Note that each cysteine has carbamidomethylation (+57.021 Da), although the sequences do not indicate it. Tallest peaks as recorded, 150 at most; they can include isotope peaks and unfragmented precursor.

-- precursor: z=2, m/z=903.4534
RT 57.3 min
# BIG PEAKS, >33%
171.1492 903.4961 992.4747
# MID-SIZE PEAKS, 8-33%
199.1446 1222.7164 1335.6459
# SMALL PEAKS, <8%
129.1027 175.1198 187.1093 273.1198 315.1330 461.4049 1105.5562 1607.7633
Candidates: {"VVSGQTEIAQ[+0.9840]TATEGWK": 0.80}
Matched peaks: 992.4747 is y9, 1105.5562 is y10, 1335.6459 is y12, 1607.7633 is y15, 199.1446 is b2, 129.1027 is y1-H2O, 171.1492 is a2, 187.1093 is internal VS, 273.1198 is internal SGQ

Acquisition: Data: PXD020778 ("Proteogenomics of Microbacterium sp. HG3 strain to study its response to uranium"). Source organism: Microbacterium sp. Sample conditions: strain: HG3. Protein digestion was performed with trypsin. Spectrometer: Q Exactive HF.